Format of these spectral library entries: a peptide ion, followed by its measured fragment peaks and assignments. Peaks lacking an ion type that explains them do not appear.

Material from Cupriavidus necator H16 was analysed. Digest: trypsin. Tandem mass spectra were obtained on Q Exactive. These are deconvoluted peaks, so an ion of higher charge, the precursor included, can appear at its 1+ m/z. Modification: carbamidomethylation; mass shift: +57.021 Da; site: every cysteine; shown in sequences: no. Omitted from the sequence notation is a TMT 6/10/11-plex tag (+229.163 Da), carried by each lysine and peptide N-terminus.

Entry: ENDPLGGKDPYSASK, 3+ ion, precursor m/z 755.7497
(136.077,8) = Imm-Y
(230.172,64) = whole tag
(359.215,11) = b1
(376.278,16) = y1
(463.310,10) = y2
(473.259,5) = b2
(534.347,7) = y3
(588.286,84) = b3
(621.379,12) = y4
(797.476,23) = int(PLGGKD)
(881.496,73) = y6
(996.520,6) = y7
(1269.724,5) = b8
(1384.753,100) = b9
(1467.832,13) = y10
(1644.873,5) = b11
(1677.964,76) = y12
Confidence: 99%

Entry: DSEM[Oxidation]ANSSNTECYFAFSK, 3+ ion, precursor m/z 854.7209
(120.082,36) = Imm-F
(133.044,19) = Imm-C(cam)
(136.077,54) = Imm-Y
(216.099,10) = int(NT)
(230.172,68) = whole tag
(296.109,20) = int(CY-CO)
(324.104,9) = int(CY)
(345.199,10) = b1
(376.278,62) = y1
(432.232,8) = b2
(463.311,100) = y2
(471.172,7) = int(CYF)
(561.275,38) = b3
(610.379,100) = y3
(681.416,91) = y4
(828.485,59) = y5
(893.391,17) = b6
(980.424,15) = b7
(991.549,18) = y6
(1067.453,11) = b8
(1151.579,14) = y7
(1181.503,9) = b9
(1264.536,21) = b10-H2O
(1282.547,16) = b10
(1411.581,8) = b11
Confidence: 99%